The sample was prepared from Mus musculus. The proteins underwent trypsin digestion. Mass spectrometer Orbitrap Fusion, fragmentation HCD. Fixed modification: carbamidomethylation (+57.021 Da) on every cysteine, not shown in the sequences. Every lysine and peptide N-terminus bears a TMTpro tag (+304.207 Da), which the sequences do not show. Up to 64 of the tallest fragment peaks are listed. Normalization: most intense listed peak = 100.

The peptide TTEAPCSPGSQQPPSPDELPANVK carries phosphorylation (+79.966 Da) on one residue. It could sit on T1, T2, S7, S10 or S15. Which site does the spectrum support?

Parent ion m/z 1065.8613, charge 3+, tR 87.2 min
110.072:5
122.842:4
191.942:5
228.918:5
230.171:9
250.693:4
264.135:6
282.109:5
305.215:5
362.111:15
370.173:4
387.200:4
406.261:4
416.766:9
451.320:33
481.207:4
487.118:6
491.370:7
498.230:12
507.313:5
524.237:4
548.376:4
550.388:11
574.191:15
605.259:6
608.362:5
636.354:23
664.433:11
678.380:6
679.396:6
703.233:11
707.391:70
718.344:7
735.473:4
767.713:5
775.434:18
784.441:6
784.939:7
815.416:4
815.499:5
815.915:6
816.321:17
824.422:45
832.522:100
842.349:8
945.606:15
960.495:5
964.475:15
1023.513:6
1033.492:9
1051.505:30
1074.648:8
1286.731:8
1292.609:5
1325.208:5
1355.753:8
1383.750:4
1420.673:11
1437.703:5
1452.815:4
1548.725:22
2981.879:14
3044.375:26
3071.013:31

A modification at S15 accounts for y_12^2+ at 824.422, b_11 at 1420.673 and b_12 at 1548.725, whereas one at S10 does not. When tested against y_12^2+ at 824.422, b_7 at 1051.505 and b_12 at 1548.725, the placement at S15 holds and the placement at S7 does not. Agreement with b_4 at 707.391, y_12^2+ at 824.422 and b_7 at 1051.505 is found for S15 but not for T2. S15 is the modified position, so the peptide reads TTEAPCSPGSQQPPS[+79.9663]PDELPANVK.

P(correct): 99%
Assigned peaks:
ion	m/z
y_5	832.522
b_4	707.391
y_12^2+	824.422
y_1	451.320
b_7	1051.505
b_3	636.354
b_12	1548.725
y_12-H3PO4^2+	775.434
y_6	945.606
int PPS[+79.9663]PD	574.191
b_6	964.475
int PPS[+79.9663]	362.111
int PGSQQ	498.230
int PPS[+79.9663]PDE	703.233
b_11	1420.673
y_3	664.433
y_2	550.388
y_5^2+	416.766
b_7-H2O	1033.492
y_9	1286.731
y_10-H3PO4	1355.753
y_7	1074.648
a_7	1023.513
y_10-H3PO4^2+	678.380
a_4	679.396
y_12-NH3^2+	815.915
b_10	1292.609
y_5-NH3	815.499
whole tag	305.215
a_3	608.362
b_2	507.313
b_1	406.261
y_4	735.473
y_12-H2O^2+	815.416
y_11-H3PO4	1452.815
int PGSQ	370.173